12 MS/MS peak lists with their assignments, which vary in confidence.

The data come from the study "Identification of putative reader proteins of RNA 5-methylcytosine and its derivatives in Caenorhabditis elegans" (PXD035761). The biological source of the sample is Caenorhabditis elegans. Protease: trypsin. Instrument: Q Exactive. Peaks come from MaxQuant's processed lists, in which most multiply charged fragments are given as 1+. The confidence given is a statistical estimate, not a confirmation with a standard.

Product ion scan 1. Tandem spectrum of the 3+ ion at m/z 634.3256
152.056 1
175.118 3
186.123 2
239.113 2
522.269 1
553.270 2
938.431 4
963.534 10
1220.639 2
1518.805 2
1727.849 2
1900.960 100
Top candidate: [Gln->pyro-Glu]-QRDAVQAADYVEQLRR - highly likely
Molecular formula: C80H129N27O27
Precursor mass error: -0.1 ppm
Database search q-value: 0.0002
What each peak is:
152.056 1 ?
175.118 3 y1
186.123 2 ?
239.113 2 ?
522.269 1 ?
553.270 2 b5
938.431 4 b9
963.534 10 y7
1220.639 2 y10
1518.805 2 y13
1727.849 2 ?
1900.960 100 p

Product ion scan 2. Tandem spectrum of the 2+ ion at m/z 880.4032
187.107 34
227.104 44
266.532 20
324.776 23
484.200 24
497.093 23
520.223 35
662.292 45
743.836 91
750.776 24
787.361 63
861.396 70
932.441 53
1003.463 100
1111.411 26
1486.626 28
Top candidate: SVSPEEQAAAQAADEEK - highly likely
Molecular formula: C71H114N20O32
Precursor mass error: +0.6 ppm
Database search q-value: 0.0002
What each peak is:
187.107 34 b2
227.104 44 internal-PE
266.532 20 ?
324.776 23 ?
484.200 24 internal-PEEQ
497.093 23 ?
520.223 35 y4
662.292 45 y6
743.836 91 y14²⁺
750.776 24 ?
787.361 63 y15²⁺
861.396 70 y8
932.441 53 y9
1003.463 100 y10
1111.411 26 ?
1486.626 28 ?

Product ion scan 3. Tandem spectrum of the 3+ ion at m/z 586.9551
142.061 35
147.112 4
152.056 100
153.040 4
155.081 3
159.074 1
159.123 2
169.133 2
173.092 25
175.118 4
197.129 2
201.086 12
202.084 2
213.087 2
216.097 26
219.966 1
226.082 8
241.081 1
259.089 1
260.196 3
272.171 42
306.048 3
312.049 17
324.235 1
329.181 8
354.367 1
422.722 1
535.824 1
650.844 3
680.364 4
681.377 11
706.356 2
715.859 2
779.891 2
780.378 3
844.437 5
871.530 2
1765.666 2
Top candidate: AEEEDDAQNDIRLLK - highly likely
Molecular formula: C72H119N21O30
Precursor mass error: +0.2 ppm
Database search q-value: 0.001
What each peak is:
142.061 35 ?
147.112 4 y1
152.056 100 ?
153.040 4 ?
155.081 3 ?
159.074 1 ?
159.123 2 ?
169.133 2 ?
173.092 25 a2
175.118 4 ?
197.129 2 ?
201.086 12 b2
202.084 2 ?
213.087 2 ?
216.097 26 ?
219.966 1 ?
226.082 8 ?
241.081 1 ?
259.089 1 ?
260.196 3 y2
272.171 42 ?
306.048 3 ?
312.049 17 ?
324.235 1 ?
329.181 8 ?
354.367 1 ?
422.722 1 ?
535.824 1 ?
650.844 3 y11²⁺
680.364 4 ?
681.377 11 ?
706.356 2 y12-H2O²⁺
715.859 2 ?
779.891 2 y13²⁺
780.378 3 ?
844.437 5 ?
871.530 2 y7
1765.666 2 ?

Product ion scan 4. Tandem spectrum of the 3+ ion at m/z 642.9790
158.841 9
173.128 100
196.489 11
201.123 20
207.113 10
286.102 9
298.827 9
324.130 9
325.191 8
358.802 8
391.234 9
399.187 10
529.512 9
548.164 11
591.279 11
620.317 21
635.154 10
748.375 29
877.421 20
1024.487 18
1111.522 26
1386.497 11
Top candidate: SLDTSVNVSFEQMNLSR - highly likely
Molecular formula: C80H131N23O30S
Precursor mass error: -0.1 ppm
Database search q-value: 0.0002
What each peak is:
158.841 9 ?
173.128 100 a2
196.489 11 ?
201.123 20 b2
207.113 10 ?
286.102 9 ?
298.827 9 ?
324.130 9 ?
325.191 8 ?
358.802 8 ?
391.234 9 ?
399.187 10 b4-H2O
529.512 9 ?
548.164 11 ?
591.279 11 ?
620.317 21 y5
635.154 10 ?
748.375 29 y6
877.421 20 y7
1024.487 18 y8
1111.522 26 y9
1386.497 11 ?

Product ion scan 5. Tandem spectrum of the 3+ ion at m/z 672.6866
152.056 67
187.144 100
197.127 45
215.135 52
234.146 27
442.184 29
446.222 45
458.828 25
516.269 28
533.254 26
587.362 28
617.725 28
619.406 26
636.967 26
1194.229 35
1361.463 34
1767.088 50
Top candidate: ITVTDVHLIC[Carbamidomethyl]AFLSPDSK - about even
What each peak is:
152.056 67 ?
187.144 100 a2
197.127 45 b2-H2O
215.135 52 b2
234.146 27 y2
442.184 29 ?
446.222 45 y4
458.828 25 ?
516.269 28 ?
533.254 26 y5
587.362 28 ?
617.725 28 ?
619.406 26 ?
636.967 26 ?
1194.229 35 ?
1361.463 34 ?
1767.088 50 ?

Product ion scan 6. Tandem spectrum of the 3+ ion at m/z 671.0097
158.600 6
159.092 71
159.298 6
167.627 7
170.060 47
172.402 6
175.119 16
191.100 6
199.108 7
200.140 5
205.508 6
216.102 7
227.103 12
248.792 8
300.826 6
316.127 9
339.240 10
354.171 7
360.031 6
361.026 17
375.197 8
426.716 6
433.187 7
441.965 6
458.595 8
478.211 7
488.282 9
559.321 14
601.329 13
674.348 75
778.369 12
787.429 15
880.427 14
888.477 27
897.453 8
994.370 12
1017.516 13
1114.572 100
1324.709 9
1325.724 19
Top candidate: WEENKPIPETLDAIAER - almost certain
Molecular formula: C89H139N23O30
Precursor mass error: +0.7 ppm
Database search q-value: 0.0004
What each peak is:
158.600 6 ?
159.092 71 immonium W
159.298 6 ?
167.627 7 ?
170.060 47 ?
172.402 6 ?
175.119 16 y1
191.100 6 ?
199.108 7 internal-PE-CO
200.140 5 ?
205.508 6 ?
216.102 7 ?
227.103 12 internal-PE
248.792 8 ?
300.826 6 ?
316.127 9 b2
339.240 10 internal-KPI
354.171 7 ?
360.031 6 ?
361.026 17 ?
375.197 8 y3
426.716 6 ?
433.187 7 ?
441.965 6 ?
458.595 8 ?
478.211 7 ?
488.282 9 y4
559.321 14 y5
601.329 13 ?
674.348 75 y6
778.369 12 ?
787.429 15 y7
880.427 14 ?
888.477 27 y8
897.453 8 ?
994.370 12 ?
1017.516 13 y9
1114.572 100 y10
1324.709 9 y12
1325.724 19 ?

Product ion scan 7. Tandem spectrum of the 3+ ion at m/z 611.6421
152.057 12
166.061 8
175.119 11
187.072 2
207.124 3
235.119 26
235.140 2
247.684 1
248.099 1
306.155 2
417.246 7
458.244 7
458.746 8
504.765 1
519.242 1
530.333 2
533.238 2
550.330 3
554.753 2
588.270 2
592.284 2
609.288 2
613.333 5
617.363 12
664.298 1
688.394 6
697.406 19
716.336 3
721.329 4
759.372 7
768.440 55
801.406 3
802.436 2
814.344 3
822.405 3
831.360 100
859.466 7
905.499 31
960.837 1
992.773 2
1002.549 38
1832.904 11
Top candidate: RQSSEQDPHAFVYIR - almost certain
Molecular formula: C80H121N25O25
Precursor mass error: +4.3 ppm
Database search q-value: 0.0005
What each peak is:
152.057 12 ?
166.061 8 ?
175.119 11 y1
187.072 2 ?
207.124 3 internal-PH-CO
235.119 26 internal-PH
235.140 2 ?
247.684 1 ?
248.099 1 ?
306.155 2 internal-PHA
417.246 7 ?
458.244 7 ?
458.746 8 ?
504.765 1 ?
519.242 1 ?
530.333 2 ?
533.238 2 b9²⁺
550.330 3 y4
554.753 2 ?
588.270 2 b5
592.284 2 ?
609.288 2 ?
613.333 5 ?
617.363 12 ?
664.298 1 ?
688.394 6 ?
697.406 19 y5
716.336 3 b6
721.329 4 ?
759.372 7 ?
768.440 55 y6
801.406 3 ?
802.436 2 ?
814.344 3 ?
822.405 3 ?
831.360 100 b7
859.466 7 ?
905.499 31 y7
960.837 1 ?
992.773 2 ?
1002.549 38 y8
1832.904 11 p

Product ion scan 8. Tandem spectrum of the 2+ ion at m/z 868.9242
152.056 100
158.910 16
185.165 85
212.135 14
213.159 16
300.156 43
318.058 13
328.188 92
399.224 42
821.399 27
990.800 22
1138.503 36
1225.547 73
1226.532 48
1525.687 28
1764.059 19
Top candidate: LVDALSWMDDETLTK - highly likely
Molecular formula: C76H121N17O27S
Precursor mass error: -0.0 ppm
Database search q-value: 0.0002
What each peak is:
152.056 100 ?
158.910 16 ?
185.165 85 a2
212.135 14 ?
213.159 16 b2
300.156 43 internal-DAL
318.058 13 ?
328.188 92 b3
399.224 42 b4
821.399 27 y7
990.800 22 ?
1138.503 36 y9
1225.547 73 y10
1226.532 48 ?
1525.687 28 ?
1764.059 19 ?

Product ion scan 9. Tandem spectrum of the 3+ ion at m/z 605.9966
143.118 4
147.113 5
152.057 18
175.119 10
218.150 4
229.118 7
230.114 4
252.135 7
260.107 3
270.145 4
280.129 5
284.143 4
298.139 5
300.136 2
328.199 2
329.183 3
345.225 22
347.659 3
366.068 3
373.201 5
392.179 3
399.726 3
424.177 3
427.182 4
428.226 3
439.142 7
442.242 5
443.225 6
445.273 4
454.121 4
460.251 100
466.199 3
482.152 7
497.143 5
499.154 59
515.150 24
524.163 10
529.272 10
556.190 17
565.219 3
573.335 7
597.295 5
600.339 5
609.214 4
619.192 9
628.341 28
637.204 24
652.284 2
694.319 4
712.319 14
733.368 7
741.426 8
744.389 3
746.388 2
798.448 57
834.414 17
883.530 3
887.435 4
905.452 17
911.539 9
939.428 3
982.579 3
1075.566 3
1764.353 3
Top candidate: RVGDTVLGIATQC[Carbamidomethyl]VQAK - almost certain
Molecular formula: C76H134N24O25S
Precursor mass error: +0.4 ppm
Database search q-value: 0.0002
What each peak is:
143.118 4 ?
147.113 5 y1
152.057 18 ?
175.119 10 ?
218.150 4 y2
229.118 7 ?
230.114 4 ?
252.135 7 ?
260.107 3 ?
270.145 4 ?
280.129 5 ?
284.143 4 ?
298.139 5 ?
300.136 2 ?
328.199 2 y3-H2O
329.183 3 y3-NH3
345.225 22 ?
347.659 3 ?
366.068 3 ?
373.201 5 ?
392.179 3 ?
399.726 3 b8²⁺
424.177 3 ?
427.182 4 ?
428.226 3 b4
439.142 7 ?
442.242 5 ?
443.225 6 ?
445.273 4 y4
454.121 4 ?
460.251 100 ?
466.199 3 ?
482.152 7 ?
497.143 5 ?
499.154 59 ?
515.150 24 ?
524.163 10 ?
529.272 10 b5
556.190 17 ?
565.219 3 ?
573.335 7 ?
597.295 5 ?
600.339 5 ?
609.214 4 ?
619.192 9 ?
628.341 28 b6
637.204 24 ?
652.284 2 ?
694.319 4 ?
712.319 14 ?
733.368 7 y6
741.426 8 b7
744.389 3 ?
746.388 2 ?
798.448 57 b8
834.414 17 y7
883.530 3 ?
887.435 4 y8-H2O
905.452 17 y8
911.539 9 b9
939.428 3 ?
982.579 3 b10
1075.566 3 y10
1764.353 3 ?

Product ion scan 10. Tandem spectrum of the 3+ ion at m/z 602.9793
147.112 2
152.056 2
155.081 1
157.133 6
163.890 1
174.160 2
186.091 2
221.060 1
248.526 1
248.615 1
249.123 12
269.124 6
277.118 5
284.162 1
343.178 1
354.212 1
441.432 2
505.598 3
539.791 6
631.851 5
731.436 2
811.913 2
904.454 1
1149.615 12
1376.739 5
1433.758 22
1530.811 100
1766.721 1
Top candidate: FEPGNLAYVTGGRNVGR - highly likely
Molecular formula: C79H123N25O24
Precursor mass error: -0.7 ppm
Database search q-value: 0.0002
What each peak is:
147.112 2 ?
152.056 2 ?
155.081 1 internal-PG
157.133 6 ?
163.890 1 ?
174.160 2 ?
186.091 2 ?
221.060 1 ?
248.526 1 ?
248.615 1 ?
249.123 12 a2
269.124 6 internal-PGN
277.118 5 b2
284.162 1 ?
343.178 1 ?
354.212 1 ?
441.432 2 ?
505.598 3 ?
539.791 6 y10²⁺
631.851 5 y12²⁺
731.436 2 ?
811.913 2 ?
904.454 1 ?
1149.615 12 y11
1376.739 5 y13
1433.758 22 y14
1530.811 100 y15
1766.721 1 ?

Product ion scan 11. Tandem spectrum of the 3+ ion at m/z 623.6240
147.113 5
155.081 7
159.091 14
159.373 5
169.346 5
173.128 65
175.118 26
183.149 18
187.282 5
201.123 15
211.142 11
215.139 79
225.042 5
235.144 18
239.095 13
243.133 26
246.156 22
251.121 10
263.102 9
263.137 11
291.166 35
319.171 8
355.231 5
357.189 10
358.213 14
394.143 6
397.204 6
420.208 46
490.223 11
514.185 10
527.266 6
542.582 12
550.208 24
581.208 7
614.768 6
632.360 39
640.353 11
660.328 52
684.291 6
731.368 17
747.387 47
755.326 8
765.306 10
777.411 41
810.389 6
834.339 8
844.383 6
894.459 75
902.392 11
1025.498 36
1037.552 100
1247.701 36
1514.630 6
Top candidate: SLGDNEEVMFDIVEGSK - almost certain
Molecular formula: C79H125N19O31S
Precursor mass error: -0.4 ppm
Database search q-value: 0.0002
What each peak is:
147.113 5 y1
155.081 7 ?
159.091 14 ?
159.373 5 ?
169.346 5 ?
173.128 65 a2
175.118 26 ?
183.149 18 ?
187.282 5 ?
201.123 15 b2
211.142 11 ?
215.139 79 ?
225.042 5 ?
235.144 18 ?
239.095 13 ?
243.133 26 ?
246.156 22 ?
251.121 10 ?
263.102 9 ?
263.137 11 ?
291.166 35 y3
319.171 8 ?
355.231 5 ?
357.189 10 ?
358.213 14 ?
394.143 6 internal-MFD
397.204 6 ?
420.208 46 y4
490.223 11 ?
514.185 10 ?
527.266 6 ?
542.582 12 ?
550.208 24 ?
581.208 7 ?
614.768 6 ?
632.360 39 y6
640.353 11 ?
660.328 52 ?
684.291 6 ?
731.368 17 ?
747.387 47 y7
755.326 8 ?
765.306 10 ?
777.411 41 ?
810.389 6 ?
834.339 8 ?
844.383 6 ?
894.459 75 y8
902.392 11 ?
1025.498 36 y9
1037.552 100 ?
1247.701 36 ?
1514.630 6 ?

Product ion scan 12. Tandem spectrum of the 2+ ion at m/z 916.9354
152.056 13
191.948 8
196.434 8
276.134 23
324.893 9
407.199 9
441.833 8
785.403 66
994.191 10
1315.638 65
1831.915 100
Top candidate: FQNQPSTSSAPPDTVEK - about even
What each peak is:
152.056 13 ?
191.948 8 ?
196.434 8 ?
276.134 23 b2
324.893 9 ?
407.199 9 ?
441.833 8 ?
785.403 66 y7
994.191 10 ?
1315.638 65 y13
1831.915 100 ?